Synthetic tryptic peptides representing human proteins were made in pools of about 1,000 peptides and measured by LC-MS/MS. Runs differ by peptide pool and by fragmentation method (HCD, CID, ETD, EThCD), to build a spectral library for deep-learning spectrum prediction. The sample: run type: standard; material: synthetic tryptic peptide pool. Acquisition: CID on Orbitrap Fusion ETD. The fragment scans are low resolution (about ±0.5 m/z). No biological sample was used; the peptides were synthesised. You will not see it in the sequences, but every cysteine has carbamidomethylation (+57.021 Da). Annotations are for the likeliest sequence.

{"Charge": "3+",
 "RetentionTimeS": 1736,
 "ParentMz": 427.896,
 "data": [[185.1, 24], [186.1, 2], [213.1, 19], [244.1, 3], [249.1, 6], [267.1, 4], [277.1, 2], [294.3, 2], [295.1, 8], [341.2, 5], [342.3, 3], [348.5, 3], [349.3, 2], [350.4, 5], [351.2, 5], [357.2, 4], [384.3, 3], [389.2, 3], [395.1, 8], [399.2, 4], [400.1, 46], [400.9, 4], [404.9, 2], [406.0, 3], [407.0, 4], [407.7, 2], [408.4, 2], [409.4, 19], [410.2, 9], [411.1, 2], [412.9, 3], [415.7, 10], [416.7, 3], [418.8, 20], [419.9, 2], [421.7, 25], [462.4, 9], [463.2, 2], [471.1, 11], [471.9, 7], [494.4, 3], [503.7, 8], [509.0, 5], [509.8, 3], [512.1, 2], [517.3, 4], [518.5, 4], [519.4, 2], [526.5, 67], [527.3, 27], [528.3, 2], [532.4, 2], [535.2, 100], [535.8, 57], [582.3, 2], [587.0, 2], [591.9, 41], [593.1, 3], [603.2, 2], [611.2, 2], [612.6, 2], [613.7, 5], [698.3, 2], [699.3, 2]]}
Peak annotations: a(2) = 185.1 | b(2) = 213.1 | b(3) = 341.2 | y(7)(2+) = 471.1 | y(8)(2+) = 535.2 | b(5) = 582.3 | y(9)(2+) = 591.9
Potential peptides:
1) VLQQLLN(deam)HCR 95%
Modifications: deamidation on N7 | Elemental formula: C54H92N18O16S | Calculated monoisotopic mass: 1280.6659 Da | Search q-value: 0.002 | Observed mass: 1280.666 Da